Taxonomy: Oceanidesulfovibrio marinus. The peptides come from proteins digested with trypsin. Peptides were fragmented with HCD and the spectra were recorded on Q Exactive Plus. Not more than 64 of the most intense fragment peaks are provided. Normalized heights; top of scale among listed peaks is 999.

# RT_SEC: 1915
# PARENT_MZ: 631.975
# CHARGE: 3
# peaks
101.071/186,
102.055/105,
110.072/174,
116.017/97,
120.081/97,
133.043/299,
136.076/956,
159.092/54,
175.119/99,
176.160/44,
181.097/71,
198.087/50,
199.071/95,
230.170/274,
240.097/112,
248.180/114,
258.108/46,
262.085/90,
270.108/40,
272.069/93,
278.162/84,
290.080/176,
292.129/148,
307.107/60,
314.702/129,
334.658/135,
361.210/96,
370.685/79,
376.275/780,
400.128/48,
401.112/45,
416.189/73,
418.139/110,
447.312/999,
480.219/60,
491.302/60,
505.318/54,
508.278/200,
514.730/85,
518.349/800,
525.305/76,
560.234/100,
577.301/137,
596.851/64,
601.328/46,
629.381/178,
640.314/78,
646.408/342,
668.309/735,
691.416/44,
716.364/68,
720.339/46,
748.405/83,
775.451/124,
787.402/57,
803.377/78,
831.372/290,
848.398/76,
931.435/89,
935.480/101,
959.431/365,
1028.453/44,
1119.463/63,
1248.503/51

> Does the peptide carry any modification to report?
Yes, the following: a TMT 6/10/11-plex tag on the N-terminus, carbamidomethylation on C3, carbamidomethylation on C6 and a TMT 6/10/11-plex tag on K11.

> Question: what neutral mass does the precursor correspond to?
Subtract 1.00728 from the m/z and multiply the result by 3: 1892.903 Da.

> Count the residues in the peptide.
A total of 11 residues.

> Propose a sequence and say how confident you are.
(tmt)-MFC(cam)YQC(cam)EQAAK(tmt) (very strong)

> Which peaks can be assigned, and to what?
immonium Q = 101.071 | immonium E = 102.055 | immonium F = 120.081 | immonium C(cam) = 133.043 | immonium Y = 136.076 | cleaved tag = 230.170 | int. EQ-H2O = 240.097 | int. EQ = 258.108 | int. C(cam)E-CO = 262.085 | int. C(cam)E-H2O = 272.069 | int. C(cam)E = 290.080 | int. YQ = 292.129 | b1 = 361.210 | y1 = 376.275 | int. QC(cam)E-H2O = 400.128 | int. QC(cam)E = 418.139 | y2 = 447.312 | b2 = 508.278 | y3 = 518.349 | y4-NH3 = 629.381 | a3 = 640.314 | y4 = 646.408 | b3 = 668.309 | y5 = 775.451 | a4 = 803.377 | b4 = 831.372 | a5 = 931.435 | y6 = 935.480 | b5 = 959.431 | b6 = 1119.463 | b7 = 1248.503

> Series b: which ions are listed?
b1, b2, b3, b4, b5, b6 and b7.

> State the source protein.
Hydroxylamine reductase (priS, A0ABX6NGL5), residues 1 to 11 (other genes whose proteins hold it: 1).

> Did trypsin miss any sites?
Zero.

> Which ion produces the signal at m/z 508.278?
The annotation at m/z 508.278 is b2, which stands for the first 2 residues (MF), charge 1+.